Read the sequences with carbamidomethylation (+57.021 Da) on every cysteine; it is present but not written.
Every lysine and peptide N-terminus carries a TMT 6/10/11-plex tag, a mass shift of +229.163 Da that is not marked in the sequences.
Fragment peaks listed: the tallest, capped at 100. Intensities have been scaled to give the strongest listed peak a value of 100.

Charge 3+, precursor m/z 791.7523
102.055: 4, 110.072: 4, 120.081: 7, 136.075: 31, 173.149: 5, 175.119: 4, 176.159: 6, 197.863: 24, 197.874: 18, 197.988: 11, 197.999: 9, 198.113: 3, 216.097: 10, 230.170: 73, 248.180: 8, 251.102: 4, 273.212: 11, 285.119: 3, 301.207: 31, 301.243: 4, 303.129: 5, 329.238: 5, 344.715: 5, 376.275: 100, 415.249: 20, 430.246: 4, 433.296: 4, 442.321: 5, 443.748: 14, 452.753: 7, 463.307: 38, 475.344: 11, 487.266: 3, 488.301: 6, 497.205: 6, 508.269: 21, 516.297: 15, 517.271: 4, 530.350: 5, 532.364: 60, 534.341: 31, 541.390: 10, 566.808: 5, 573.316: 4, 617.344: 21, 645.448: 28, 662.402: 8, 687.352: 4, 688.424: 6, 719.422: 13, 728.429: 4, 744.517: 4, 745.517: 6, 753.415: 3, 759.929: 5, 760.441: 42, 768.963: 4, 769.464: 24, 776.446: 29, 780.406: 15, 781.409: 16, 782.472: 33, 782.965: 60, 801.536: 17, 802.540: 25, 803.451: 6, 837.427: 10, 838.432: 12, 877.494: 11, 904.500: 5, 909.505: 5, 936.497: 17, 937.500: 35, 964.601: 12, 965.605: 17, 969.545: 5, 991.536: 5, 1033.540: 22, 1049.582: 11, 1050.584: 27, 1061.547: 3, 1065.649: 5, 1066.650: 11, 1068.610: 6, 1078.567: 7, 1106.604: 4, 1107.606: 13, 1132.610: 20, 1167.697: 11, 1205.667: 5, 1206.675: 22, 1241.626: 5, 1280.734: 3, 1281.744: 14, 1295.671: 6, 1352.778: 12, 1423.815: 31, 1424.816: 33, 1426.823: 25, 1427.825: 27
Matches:
1. VLVM[Oxidation]DTEVYSNTGGQASK: confident, 99%
Calculated mass: 2372.2299 Da; Error: +2.2 ppm; Explained intensity: 32%; Backbone bonds with an ion: 17 of 17; Source protein: Pyruvate:ferredoxin oxidoreductase (nifJ, A0ABX6NC80); Position in protein: 990-1007; Peptide ends: one end was not made by the enzyme
Assignments: 102.055: imm E; 136.075: imm Y; 216.097: int. TGG; 230.170: intact tag; 285.119: int. SNT-H2O; 301.243: a1; 303.129: int. SNT; 329.238: b1; 376.275: y1; 430.246: y7-H2O(2+); 442.321: b2; 463.307: y2; 487.266: y8-H2O(2+); 534.341: y3; 541.390: b3; 662.402: y4; 688.424: b4; 719.422: y5; 776.446: y6; 803.451: b5; 877.494: y7; 904.500: b6; 969.545: b7-CH4SO; 991.536: y8; 1033.540: b7; 1061.547: y9-NH3; 1068.610: b8-CH4SO; 1078.567: y9; 1132.610: b8; 1241.626: y10; 1295.671: b9

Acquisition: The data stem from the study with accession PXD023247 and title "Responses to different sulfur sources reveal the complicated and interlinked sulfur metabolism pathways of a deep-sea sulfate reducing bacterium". The analysed material came from Oceanidesulfovibrio marinus. Experimental condition: run type: fraction series; strain: CS1; material: cells. Cleaved with trypsin. Which instrument and fragmentation? Q Exactive Plus and HCD.